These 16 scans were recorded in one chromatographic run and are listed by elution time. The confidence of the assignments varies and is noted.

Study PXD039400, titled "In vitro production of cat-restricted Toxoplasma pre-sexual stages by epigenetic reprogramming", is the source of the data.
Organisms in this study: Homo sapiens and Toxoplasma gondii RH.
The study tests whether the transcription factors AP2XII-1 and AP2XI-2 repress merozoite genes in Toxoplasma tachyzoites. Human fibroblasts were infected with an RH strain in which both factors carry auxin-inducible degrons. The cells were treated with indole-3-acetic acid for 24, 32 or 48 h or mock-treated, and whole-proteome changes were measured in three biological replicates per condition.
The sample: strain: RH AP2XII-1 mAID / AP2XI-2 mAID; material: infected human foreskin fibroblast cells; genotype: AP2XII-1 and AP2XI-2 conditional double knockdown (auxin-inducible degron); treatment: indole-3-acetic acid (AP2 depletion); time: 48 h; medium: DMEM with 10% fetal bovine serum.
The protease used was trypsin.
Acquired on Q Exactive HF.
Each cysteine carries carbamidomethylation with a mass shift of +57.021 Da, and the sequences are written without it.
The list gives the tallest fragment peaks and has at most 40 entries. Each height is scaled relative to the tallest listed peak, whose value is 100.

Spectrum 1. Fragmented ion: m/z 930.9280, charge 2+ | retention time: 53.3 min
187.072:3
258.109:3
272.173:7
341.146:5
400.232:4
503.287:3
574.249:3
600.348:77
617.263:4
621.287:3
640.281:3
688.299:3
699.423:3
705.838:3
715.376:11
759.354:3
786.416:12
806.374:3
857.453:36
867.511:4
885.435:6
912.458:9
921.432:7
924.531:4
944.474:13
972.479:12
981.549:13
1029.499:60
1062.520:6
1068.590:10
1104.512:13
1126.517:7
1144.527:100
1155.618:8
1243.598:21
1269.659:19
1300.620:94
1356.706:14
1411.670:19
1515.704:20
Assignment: DAASSQGVDGDAADSLQPR isolated at M+1 (prob. 99%)
Modified residues: none | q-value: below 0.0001 | From protein: U3 small nucleolar RNA-associated protein 18 (BN1205_062420, B9Q6Q1) | Protein positions: 145-163 | Species: Toxoplasma gondii | Observed mass: 1859.841 Da (M+1 peak)
Explained peaks: 272.173 is y2 | 400.232 is y3 | 600.348 is y5 | 715.376 is y6 | 786.416 is y7 | 857.453 is y8 | 972.479 is y9 | 1029.499 is y10 | 1144.527 is y11 | 1243.598 is y12 | 1300.620 is y13 | 1515.704 is y15 | 187.072 is b2 | 258.109 is b3 | 1126.517 is y11-H2O | 705.838 is y14-H2O++

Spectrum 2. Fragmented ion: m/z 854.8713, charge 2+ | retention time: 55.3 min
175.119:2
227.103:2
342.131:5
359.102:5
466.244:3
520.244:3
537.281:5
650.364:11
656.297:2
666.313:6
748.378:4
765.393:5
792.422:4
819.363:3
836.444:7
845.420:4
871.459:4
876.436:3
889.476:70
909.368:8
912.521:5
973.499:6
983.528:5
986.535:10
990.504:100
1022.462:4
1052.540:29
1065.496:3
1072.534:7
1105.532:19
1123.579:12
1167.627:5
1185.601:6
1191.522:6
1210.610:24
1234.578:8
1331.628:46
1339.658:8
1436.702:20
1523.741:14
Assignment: ESCPEDPQDLAYQR isolated at M+1 (prob. 99%)
Modified residues: only the fixed ones | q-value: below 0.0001 | From protein: Cysteine repeat modular protein B (TGRH88_015880, A0A7J6KC99) | Protein positions: 2821-2834 | Species: Toxoplasma gondii | Observed mass: 1707.728 Da (M+1 peak)
Explained peaks: 175.119 is y1 | 466.244 is y3 | 537.281 is y4 | 650.364 is y5 | 765.393 is y6 | 990.504 is y8 | 1105.532 is y9 | 1234.578 is y10 | 1331.628 is y11 | 666.313 is y11++ | 359.102 is b3-H2O | 227.103 is internal PE | 342.131 is internal PED

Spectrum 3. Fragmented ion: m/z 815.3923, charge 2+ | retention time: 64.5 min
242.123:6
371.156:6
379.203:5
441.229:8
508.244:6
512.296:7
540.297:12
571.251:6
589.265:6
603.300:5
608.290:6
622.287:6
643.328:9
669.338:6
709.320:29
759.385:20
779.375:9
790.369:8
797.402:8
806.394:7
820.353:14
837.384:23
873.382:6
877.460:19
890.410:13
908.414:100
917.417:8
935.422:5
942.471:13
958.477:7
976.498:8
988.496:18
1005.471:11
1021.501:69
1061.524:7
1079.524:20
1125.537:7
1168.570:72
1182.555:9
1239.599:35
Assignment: ASTEAFIAQSNETMK isolated at M+2 (prob. 99%)
Modified residues: none | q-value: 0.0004 | From protein: Myosin heavy chain, putative (BN1205_040020, B9QL03) | Protein positions: 244-258 | Species: Toxoplasma gondii | Observed mass: 1628.770 Da (M+2 peak)
Explained peaks: 379.203 is y3 | 508.244 is y4 | 622.287 is y5 | 709.320 is y6 | 837.384 is y7 | 908.414 is y8 | 1021.501 is y9 | 1168.570 is y10 | 1239.599 is y11 | 820.353 is y7-NH3 | 890.410 is y8-H2O | 371.156 is b4-H2O | 589.265 is b6-H2O

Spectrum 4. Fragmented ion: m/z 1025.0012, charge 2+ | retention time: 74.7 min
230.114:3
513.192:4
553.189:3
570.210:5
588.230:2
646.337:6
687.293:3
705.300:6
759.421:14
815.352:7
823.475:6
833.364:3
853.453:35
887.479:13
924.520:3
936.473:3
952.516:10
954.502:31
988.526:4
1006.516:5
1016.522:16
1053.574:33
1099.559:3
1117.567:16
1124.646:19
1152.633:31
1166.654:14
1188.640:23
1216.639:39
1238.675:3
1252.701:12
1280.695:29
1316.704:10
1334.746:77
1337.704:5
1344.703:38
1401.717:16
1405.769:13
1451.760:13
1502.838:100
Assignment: RTM(+15.99)QLLQETVQGN(+0.98)GETQV (prob. 85%); else RTM(+15.99)QLLQETVQGNGETQ(+0.98)V (prob. 5%)
Modified residues: oxidation on M3 and deamidation on N13 | Observed mass: 2047.988 Da
Explained peaks for the leading candidate: 705.300 is y7 | 833.364 is y8 | 646.337 is b5 | 759.421 is b6 | 887.479 is b7 | 1016.522 is b8 | 1117.567 is b9 | 1216.639 is b10 | 1344.703 is b11 | 1401.717 is b12 | 687.293 is y7-H2O | 815.352 is y8-H2O | 823.475 is b7-CH4SO | 1053.574 is b9-CH4SO | 1099.559 is b9-H2O | 1152.633 is b10-CH4SO | 1280.695 is b11-CH4SO | 988.526 is a8 | 1188.640 is a10 | 1316.704 is a11

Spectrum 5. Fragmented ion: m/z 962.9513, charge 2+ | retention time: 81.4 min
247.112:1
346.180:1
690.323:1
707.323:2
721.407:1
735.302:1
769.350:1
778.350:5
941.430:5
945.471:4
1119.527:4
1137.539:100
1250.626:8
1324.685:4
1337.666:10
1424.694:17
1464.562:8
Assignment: GADQQSSIPVYAQMEGSR isolated at M+1 (prob. 90%)
Modified residues: none | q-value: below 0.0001 | From protein: Transmembrane protein (BN1205_056640, V4ZDB4) | Protein positions: 518-535 | Species: Toxoplasma gondii | Observed mass: 1923.888 Da (M+1 peak)
Explained peaks: 707.323 is y6 | 778.350 is y7 | 941.430 is y8 | 1137.539 is y10 | 1250.626 is y11 | 1337.666 is y12 | 1424.694 is y13 | 1119.527 is y10-H2O | 769.350 is b8-H2O

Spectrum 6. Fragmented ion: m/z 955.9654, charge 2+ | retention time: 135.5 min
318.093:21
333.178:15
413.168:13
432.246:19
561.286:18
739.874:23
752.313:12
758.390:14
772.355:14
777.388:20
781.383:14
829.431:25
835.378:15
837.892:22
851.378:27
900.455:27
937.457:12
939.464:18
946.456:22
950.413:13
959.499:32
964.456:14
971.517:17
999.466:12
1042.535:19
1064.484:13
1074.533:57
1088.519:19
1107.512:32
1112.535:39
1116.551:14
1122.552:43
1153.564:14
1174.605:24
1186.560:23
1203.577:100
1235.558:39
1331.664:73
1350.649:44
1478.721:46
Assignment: DDSLFKEDGVELEVADK isolated at M+2 (prob. 99%)
Modified residues: none | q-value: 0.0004 | Observed mass: 1909.916 Da (M+2 peak)
Explained peaks: 333.178 is y3 | 432.246 is y4 | 561.286 is y5 | 959.499 is y9 | 1074.533 is y10 | 1203.577 is y11 | 1331.664 is y12 | 1478.721 is y13 | 739.874 is y13++ | 318.093 is b3 | 835.378 is b7 | 950.413 is b8 | 1235.558 is b11 | 1186.560 is y11-NH3 | 413.168 is b4-H2O | 946.456 is prec-NH3++

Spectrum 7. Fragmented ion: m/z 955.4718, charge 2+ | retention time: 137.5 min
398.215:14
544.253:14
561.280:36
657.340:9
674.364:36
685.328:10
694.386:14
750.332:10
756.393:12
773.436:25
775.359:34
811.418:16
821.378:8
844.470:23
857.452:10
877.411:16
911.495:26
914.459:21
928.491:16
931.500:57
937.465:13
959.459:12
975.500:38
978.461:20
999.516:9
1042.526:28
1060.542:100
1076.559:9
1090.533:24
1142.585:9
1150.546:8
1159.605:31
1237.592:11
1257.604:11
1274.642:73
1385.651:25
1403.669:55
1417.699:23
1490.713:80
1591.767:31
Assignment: FGLTSEDVESAVIYNHK isolated at M+1 (prob. 99%)
Modified residues: none | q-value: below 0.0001 | From protein: Uncharacterized protein (BN1205_030370, B9PZT0) | Protein positions: 199-215 | Species: Toxoplasma gondii | Observed mass: 1908.929 Da (M+1 peak)
Explained peaks: 398.215 is y3 | 561.280 is y4 | 674.364 is y5 | 773.436 is y6 | 844.470 is y7 | 931.500 is y8 | 1060.542 is y9 | 1159.605 is y10 | 1274.642 is y11 | 1403.669 is y12 | 1490.713 is y13 | 1591.767 is y14 | 750.332 is b7 | 544.253 is y4-NH3 | 657.340 is y5-NH3 | 1042.526 is y9-H2O | 1142.585 is y10-NH3 | 1257.604 is y11-NH3

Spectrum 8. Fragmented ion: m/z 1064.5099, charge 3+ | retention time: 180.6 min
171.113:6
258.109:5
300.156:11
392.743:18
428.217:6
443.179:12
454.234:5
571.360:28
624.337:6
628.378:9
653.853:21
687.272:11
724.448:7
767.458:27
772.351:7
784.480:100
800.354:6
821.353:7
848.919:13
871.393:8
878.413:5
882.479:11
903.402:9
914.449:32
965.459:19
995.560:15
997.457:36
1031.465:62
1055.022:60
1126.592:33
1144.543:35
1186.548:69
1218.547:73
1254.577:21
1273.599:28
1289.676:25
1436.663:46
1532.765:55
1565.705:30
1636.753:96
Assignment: AVAADLTLPTDEPM(+15.99)IAEYELPREEEDEK isolated at M+1 (prob. 90%)
Modified residues: oxidation on M14 | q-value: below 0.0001 | From protein: Heat shock protein 90, putative (BN1205_104350, B9QJS4) | Protein positions: 788-815 | Species: Toxoplasma gondii | Observed mass: 3190.508 Da (M+1 peak)
Explained peaks: 1031.465 is y8 | 1144.543 is y9 | 1273.599 is y10 | 1436.663 is y11 | 1565.705 is y12 | 1636.753 is y13 | 997.457 is y16++ | 1218.547 is y20++ | 171.113 is b2 | 428.217 is b5 | 965.459 is y16-CH4SO++ | 1186.548 is y20-CH4SO++ | 624.337 is b7-H2O | 258.109 is internal AAD | 300.156 is internal ADL | 443.179 is internal PTDE | 687.272 is internal PTDEPM(+15.99)

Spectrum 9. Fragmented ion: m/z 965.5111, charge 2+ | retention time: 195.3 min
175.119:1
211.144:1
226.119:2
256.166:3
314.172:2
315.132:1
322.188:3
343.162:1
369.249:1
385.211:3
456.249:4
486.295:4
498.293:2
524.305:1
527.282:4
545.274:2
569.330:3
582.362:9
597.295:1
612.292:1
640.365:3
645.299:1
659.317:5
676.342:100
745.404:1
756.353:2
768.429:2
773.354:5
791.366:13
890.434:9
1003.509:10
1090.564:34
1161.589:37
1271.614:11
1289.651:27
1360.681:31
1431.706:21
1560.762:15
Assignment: AALIEAAQASLVDPQEFR isolated at M+1 (prob. 99%)
Modified residues: none | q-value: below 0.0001 | Observed mass: 1929.008 Da (M+1 peak)
Explained peaks: 175.119 is y1 | 322.188 is y2 | 676.342 is y5 | 791.366 is y6 | 890.434 is y7 | 1003.509 is y8 | 1090.564 is y9 | 1161.589 is y10 | 1289.651 is y11 | 1360.681 is y12 | 1431.706 is y13 | 1560.762 is y14 | 256.166 is b3 | 369.249 is b4 | 498.293 is b5 | 569.330 is b6 | 640.365 is b7 | 768.429 is b8 | 659.317 is y5-NH3 | 773.354 is y6-H2O | 226.119 is internal PQ | 314.172 is internal IEA | 385.211 is internal IEAA

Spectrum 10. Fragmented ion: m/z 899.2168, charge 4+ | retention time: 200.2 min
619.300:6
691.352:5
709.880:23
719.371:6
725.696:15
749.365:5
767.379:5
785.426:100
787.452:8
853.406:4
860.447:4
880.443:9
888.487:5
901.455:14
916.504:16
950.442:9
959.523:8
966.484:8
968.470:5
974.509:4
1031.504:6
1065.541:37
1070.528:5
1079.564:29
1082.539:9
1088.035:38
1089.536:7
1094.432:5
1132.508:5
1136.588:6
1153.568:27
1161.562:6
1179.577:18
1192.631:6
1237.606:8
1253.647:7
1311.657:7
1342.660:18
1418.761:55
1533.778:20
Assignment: HGEEGSRPTGTKPLQALATQDPELYELLREEK isolated at M+1 (prob. 90%)
Modified residues: none | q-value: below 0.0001 | From protein: Serine hydroxymethyltransferase (BN1205_063010, B9Q6U0) | Protein positions: 138-169 | Species: Toxoplasma gondii | Observed mass: 3592.838 Da (M+1 peak)
Explained peaks: 787.452 is y6 | 916.504 is y7 | 1079.564 is y8 | 1418.761 is y11 | 709.880 is y11++ | 1533.778 is y12 | 767.379 is y12++ | 1237.606 is b12 | 619.300 is b12++ | 880.443 is b17++ | 966.484 is b19++ | 1088.035 is b21++ | 725.696 is b21+++ | 1136.588 is b22++

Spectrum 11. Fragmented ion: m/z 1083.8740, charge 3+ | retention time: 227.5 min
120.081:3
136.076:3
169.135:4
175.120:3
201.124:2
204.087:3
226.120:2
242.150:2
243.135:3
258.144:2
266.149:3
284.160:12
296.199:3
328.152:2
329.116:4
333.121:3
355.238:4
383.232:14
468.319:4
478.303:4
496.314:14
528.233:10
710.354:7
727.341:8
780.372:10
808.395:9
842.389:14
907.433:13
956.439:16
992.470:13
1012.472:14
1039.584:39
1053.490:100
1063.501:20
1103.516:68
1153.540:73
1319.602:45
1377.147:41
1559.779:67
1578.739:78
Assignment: SPVVLLSNMVTPSEVDGELKDEVREECSK isolated at M+3 (prob. 90%)
Modified residues: only the fixed ones | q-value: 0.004 | From protein: RNA recognition motif-containing protein (BN1205_046590, B9PUI6) | Protein positions: 442-470 | Species: Toxoplasma gondii | Observed mass: 3248.600 Da (M+3 peak)
Explained peaks: 907.433 is y7 | 1578.739 is y13 | 1053.490 is y18++ | 1153.540 is y20++ | 1319.602 is y23++ | 284.160 is b3 | 383.232 is b4 | 496.314 is b5 | 266.149 is b3-H2O | 478.303 is b5-H2O | 468.319 is a5 | 201.124 is internal LS | 243.135 is internal EL | 296.199 is internal PVV | 333.121 is internal SNM | 528.233 is internal PSEVD

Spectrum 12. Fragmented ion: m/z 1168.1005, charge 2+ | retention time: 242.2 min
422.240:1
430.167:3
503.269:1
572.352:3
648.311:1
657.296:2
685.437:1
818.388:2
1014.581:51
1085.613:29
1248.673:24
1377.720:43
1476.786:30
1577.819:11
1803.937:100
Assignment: LGVCTPETVEYAPMTLGQVLR isolated at M+1 (prob. 90%)
Modified residues: only the fixed ones | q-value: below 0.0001 | From protein: Transmembrane 9 superfamily member (BN1205_032070, B9PSX1) | Protein positions: 99-119 | Species: Toxoplasma gondii | Observed mass: 2334.186 Da (M+1 peak)
Explained peaks: 572.352 is y5 | 685.437 is y6 | 1014.581 is y9 | 1085.613 is y10 | 1248.673 is y11 | 1377.720 is y12 | 1476.786 is y13 | 1577.819 is y14 | 1803.937 is y16

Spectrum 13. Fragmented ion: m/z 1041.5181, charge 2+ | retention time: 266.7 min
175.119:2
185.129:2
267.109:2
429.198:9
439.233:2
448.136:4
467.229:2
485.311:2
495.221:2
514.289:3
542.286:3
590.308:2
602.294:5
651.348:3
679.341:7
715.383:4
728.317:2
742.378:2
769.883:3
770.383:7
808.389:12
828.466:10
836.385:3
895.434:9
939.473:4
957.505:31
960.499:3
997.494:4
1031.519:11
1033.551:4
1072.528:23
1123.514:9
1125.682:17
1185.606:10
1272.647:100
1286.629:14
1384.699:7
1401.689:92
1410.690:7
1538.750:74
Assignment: ALEDIHESIDELLYYTR isolated at M+2 (prob. 99%)
Modified residues: none | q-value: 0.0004 | From protein: Oligoribonuclease, putative (BN1205_094140, B6KA74) | Protein positions: 344-360 | Species: Toxoplasma gondii | Observed mass: 2081.022 Da (M+2 peak)
Explained peaks: 175.119 is y1 | 439.233 is y3 | 602.294 is y4 | 715.383 is y5 | 828.466 is y6 | 957.505 is y7 | 1072.528 is y8 | 1185.606 is y9 | 1272.647 is y10 | 1401.689 is y11 | 1538.750 is y12 | 769.883 is y12++ | 185.129 is b2 | 429.198 is b4 | 542.286 is b5 | 679.341 is b6 | 808.389 is b7 | 1123.514 is b10 | 514.289 is a5 | 651.348 is a6 | 1031.519 is prec-H2O++ | 267.109 is internal HE | 495.221 is internal EDIH | 770.383 is y12++ iso1

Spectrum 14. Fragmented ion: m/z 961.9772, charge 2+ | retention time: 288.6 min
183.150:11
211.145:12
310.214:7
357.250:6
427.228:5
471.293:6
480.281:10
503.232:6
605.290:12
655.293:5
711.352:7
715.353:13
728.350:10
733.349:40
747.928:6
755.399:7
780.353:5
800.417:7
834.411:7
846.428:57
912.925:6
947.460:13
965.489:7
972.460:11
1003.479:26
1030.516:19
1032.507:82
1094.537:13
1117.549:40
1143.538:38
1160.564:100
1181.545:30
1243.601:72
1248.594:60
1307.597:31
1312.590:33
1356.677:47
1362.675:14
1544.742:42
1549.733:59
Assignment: PIVSTIMSM(+15.99)FAEENPLK (prob. 85%)
Modified residues: oxidation on M9 | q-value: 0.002 | From protein: protein-synthesizing GTPase (BN1205_061320, B9PW44) | Protein positions: 307-323 | Species: Toxoplasma gondii | Observed mass: 1921.940 Da
Explained peaks: 357.250 is y3 | 471.293 is y4 | 800.417 is y7 | 1181.545 is y10 | 1312.590 is y11 | 211.145 is b2 | 310.214 is b3 | 1030.516 is y9-CH4SO | 1117.549 is y10-CH4SO | 1248.594 is y11-CH4SO | 480.281 is b5-H2O | 183.150 is a2

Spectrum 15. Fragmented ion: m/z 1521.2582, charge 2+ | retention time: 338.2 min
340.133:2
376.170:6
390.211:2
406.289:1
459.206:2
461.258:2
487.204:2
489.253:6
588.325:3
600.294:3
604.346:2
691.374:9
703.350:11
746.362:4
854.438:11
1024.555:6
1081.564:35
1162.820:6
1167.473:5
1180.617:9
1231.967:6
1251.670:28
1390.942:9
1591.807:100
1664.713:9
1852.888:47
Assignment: LQEPMFLVDITCPQDAVGGIYSTLNTR isolated at M+3 (prob. 90%)
Modified residues: only the fixed ones | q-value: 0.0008 | From protein: Elongation factor 2, putative (BN1205_043820, B6KID3) | Protein positions: 714-740 | Species: Toxoplasma gondii | Observed mass: 3040.502 Da (M+3 peak)
Explained peaks: 390.211 is y3 | 604.346 is y5 | 691.374 is y6 | 854.438 is y7 | 1081.564 is y10 | 1251.670 is y12 | 1591.807 is y15 | 1852.888 is y17 | 746.362 is b6 | 376.170 is internal PMF | 489.253 is internal PMFL | 588.325 is internal PMFLV | 703.350 is internal PMFLVD

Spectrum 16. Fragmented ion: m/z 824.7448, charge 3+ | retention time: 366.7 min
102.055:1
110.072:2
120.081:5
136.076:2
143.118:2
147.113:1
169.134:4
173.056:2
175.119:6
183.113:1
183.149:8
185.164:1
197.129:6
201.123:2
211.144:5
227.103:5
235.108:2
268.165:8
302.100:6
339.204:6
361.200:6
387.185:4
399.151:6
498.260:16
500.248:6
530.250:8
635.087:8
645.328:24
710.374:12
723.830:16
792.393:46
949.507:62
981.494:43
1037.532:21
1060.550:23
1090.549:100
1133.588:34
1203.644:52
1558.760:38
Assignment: N(+0.98)GEPIPVAAASNM(+15.99)LANIFFHWR (prob. 80%); else N(+0.98)GEPIP(+15.99)VAAASNMLANIFFHWR (prob. 5%)
From protein: Proteasome subunit beta (BN1205_070920, B9PQJ5) | Protein positions: 166-187 | Species: Toxoplasma gondii | Observed mass: 2471.213 Da
Explained peaks for the leading candidate: 175.119 is y1 | 361.200 is y2 | 498.260 is y3 | 645.328 is y4 | 792.393 is y5 | 1090.549 is y8 | 1203.644 is y9 | 1037.532 is y18++ | 173.056 is b2 | 302.100 is b3 | 399.151 is b4 | 169.134 is internal PV-CO | 183.149 is internal PI-CO | 197.129 is internal PV | 211.144 is internal PI | 227.103 is internal EP | 268.165 is internal PVA | 339.204 is internal PVAA | 102.055 is E immonium | 110.072 is H immonium | 120.081 is F immonium